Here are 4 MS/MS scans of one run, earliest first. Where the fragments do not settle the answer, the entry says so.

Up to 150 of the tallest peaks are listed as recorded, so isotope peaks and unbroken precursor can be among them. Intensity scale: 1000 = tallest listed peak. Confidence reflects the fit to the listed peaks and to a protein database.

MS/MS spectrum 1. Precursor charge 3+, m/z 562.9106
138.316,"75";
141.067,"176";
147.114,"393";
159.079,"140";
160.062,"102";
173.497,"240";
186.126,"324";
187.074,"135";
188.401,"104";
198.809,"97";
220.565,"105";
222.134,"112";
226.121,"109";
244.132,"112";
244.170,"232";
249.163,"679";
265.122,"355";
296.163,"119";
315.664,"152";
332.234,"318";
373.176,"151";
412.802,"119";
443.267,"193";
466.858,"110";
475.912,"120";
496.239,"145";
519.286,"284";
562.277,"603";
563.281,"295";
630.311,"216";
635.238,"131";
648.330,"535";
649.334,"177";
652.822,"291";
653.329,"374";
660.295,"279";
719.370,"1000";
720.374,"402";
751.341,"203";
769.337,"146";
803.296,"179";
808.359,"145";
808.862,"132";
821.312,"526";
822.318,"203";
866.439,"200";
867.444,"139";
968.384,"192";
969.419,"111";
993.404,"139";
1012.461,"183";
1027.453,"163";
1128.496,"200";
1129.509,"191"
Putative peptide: ADDKETC(cm)FAEEGK(cm)K, tentative
Peak assignments: 147.11 y(1), 159.08 a(2), 187.07 b(2), 244.13 internal DK, 315.66 y(5)-H2O++, 373.18 internal DKE, 519.29 y(4), 648.33 y(5), 649.33 y(5) isotope, 660.30 b(6), 719.37 y(6), 720.37 y(6) isotope, 803.30 b(7)-H2O, 808.36 y(13)++, 808.86 y(13)++ isotope, 821.31 b(7), 822.32 b(7) isotope, 866.44 y(7), 867.44 y(7) isotope, 968.38 b(8), 1027.45 y(8), 1128.50 y(9), 1129.51 y(9) isotope

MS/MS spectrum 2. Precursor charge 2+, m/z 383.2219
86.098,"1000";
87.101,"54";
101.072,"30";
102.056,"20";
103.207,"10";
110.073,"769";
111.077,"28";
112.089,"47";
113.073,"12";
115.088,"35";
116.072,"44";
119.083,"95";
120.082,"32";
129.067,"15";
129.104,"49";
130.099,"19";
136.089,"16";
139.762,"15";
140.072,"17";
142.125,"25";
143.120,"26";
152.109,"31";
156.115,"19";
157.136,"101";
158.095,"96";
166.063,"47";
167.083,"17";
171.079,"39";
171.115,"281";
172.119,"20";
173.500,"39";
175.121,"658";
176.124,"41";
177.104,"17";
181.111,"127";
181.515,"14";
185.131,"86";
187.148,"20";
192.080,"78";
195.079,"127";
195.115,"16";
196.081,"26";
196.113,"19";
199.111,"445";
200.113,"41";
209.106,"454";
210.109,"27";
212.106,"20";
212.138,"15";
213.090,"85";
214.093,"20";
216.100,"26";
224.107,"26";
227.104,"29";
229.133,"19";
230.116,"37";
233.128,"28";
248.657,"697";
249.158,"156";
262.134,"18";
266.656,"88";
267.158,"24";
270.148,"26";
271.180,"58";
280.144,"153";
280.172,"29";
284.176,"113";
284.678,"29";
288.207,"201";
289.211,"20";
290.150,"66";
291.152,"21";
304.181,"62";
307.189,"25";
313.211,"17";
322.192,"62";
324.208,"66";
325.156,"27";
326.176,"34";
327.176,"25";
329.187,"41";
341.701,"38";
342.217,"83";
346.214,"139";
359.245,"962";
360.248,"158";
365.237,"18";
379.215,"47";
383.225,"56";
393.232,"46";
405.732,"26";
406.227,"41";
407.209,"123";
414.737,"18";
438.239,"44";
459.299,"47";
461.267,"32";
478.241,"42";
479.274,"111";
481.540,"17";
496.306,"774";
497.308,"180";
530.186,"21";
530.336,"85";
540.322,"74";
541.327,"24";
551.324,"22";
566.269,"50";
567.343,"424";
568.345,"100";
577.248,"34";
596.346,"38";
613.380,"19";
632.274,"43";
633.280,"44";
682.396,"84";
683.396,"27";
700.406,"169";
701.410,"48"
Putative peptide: (fo)-GLAHAIR, good
Stretches of unproven order: G1-L2
Peak assignments: 86.10 imm. L/I, 87.10 imm. L/I isotope, 110.07 imm. H, 111.08 imm. H isotope, 112.09 imm. R-NH3, 157.14 internal LA-CO, 158.10 y(1)-NH3, 171.12 a(2), 172.12 a(2) isotope, 175.12 y(1), 176.12 y(1) isotope, 181.11 internal AH-CO, 185.13 internal LA, 199.11 b(2), 200.11 b(2) isotope, 209.11 internal AH, 210.11 internal AH isotope, 248.66 y(4)++, 249.16 y(4)++ isotope, 270.15 b(3), 271.18 y(2)-NH3, 280.14 internal AHA, 284.18 y(5)++, 284.68 y(5)++ isotope, 288.21 y(2), 289.21 y(2) isotope, 322.19 internal LAH, 342.22 y(3)-NH3, 359.25 y(3), 360.25 y(3) isotope, 379.22 a(4), 383.23 parent++, 393.23 internal LAHA, 407.21 b(4), 479.27 y(4)-NH3, 496.31 y(4), 497.31 y(4) isotope, 567.34 y(5), 568.35 y(5) isotope

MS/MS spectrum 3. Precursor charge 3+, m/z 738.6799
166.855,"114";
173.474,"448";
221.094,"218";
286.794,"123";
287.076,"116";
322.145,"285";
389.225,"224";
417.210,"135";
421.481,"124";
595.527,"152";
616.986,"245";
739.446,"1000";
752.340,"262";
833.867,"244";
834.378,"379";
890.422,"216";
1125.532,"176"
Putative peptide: YGTLIYTNYENGK(cm)DDYVK, speculative
Peak assignments: 221.09 b(2), 322.15 b(3), 417.21 b(4)-H2O, 752.34 y(12)++, 833.87 y(13)++, 890.42 y(14)++, 1125.53 y(9)

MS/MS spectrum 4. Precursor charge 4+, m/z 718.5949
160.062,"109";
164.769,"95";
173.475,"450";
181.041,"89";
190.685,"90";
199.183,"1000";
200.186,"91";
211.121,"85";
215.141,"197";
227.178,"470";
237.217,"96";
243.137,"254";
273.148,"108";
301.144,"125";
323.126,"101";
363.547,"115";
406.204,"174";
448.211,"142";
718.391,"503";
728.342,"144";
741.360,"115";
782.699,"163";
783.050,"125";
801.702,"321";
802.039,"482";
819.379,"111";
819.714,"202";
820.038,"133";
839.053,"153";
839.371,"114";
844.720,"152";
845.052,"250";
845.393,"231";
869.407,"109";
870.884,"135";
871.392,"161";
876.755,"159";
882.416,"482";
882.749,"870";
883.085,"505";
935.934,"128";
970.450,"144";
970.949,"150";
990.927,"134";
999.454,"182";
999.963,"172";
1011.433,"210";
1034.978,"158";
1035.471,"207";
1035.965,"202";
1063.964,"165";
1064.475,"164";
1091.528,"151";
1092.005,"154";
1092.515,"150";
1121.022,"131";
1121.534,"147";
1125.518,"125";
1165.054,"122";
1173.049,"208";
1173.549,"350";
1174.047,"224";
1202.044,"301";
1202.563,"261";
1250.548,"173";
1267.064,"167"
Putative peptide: no peptide assigned

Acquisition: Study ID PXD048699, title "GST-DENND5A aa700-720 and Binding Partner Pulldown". The material is from Rattus norvegicus. The digesting enzyme was trypsin. Spectra were acquired on Orbitrap Fusion.